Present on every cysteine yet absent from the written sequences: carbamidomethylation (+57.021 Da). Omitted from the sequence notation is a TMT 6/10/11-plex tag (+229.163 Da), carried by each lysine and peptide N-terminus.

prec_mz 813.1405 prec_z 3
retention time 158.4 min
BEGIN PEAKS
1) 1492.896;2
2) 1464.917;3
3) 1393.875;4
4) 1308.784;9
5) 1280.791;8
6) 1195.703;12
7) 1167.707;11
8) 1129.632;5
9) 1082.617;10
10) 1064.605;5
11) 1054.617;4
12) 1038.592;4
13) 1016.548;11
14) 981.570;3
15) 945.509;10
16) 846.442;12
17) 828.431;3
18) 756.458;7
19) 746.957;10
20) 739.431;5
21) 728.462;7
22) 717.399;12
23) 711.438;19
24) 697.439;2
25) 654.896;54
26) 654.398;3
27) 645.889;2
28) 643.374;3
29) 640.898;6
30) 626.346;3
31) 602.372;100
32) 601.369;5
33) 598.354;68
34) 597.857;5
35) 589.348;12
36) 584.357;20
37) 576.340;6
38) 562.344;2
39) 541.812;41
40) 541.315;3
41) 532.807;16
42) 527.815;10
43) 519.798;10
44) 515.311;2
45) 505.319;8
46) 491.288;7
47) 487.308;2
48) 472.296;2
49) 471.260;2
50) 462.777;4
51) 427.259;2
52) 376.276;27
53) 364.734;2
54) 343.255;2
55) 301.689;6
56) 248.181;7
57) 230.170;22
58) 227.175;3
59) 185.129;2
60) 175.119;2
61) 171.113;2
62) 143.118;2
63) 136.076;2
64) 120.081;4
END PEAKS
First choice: REQIPAGTLLLAVEDPEK
Match confidence: 0.99
Cleavages seen: 16 of 17; Residues whose order the peaks leave open: R1-E2
Matched peaks:
- y3, 602.372
- b9²⁺, 598.354
- b10²⁺, 654.896
- b8²⁺, 541.812
- y1, 376.276
- tag ion, 230.170
- y3-H2O, 584.357
- b11²⁺, 711.438
- b8-H2O²⁺, 532.807
- b9, 1195.703
- b9-H2O²⁺, 589.348
- y4, 717.399
- y5, 846.442
- a9, 1167.707
- y7, 1016.548
- b12²⁺, 746.957
- y6, 945.509
- b8, 1082.617
- b10, 1308.784
- y2, 505.319
- a10, 1280.791
- b7²⁺, 491.288
- b4, 756.458
- a4, 728.462
- y3²⁺, 301.689
- y8, 1129.632
- b8-H2O, 1064.605
- b4-NH3, 739.431
- a8, 1054.617
- b6²⁺, 462.777
- y5-H2O, 828.431
- b3-NH3, 626.346
- b7, 981.570
- int. LL, 227.175
- a12, 1464.917
- b3, 643.374
- int. LA, 185.129
- int. AV-CO, 143.118
- b10-H2O²⁺, 645.889
- b5²⁺, 427.259
- b12, 1492.896
- b2, 515.311
- int. AV, 171.113
- y2-H2O, 487.308

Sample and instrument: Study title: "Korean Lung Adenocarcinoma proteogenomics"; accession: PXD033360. Derived from Homo sapiens. Digestion of the proteins employed trypsin. Fragmentation by HCD; spectra measured on Q Exactive.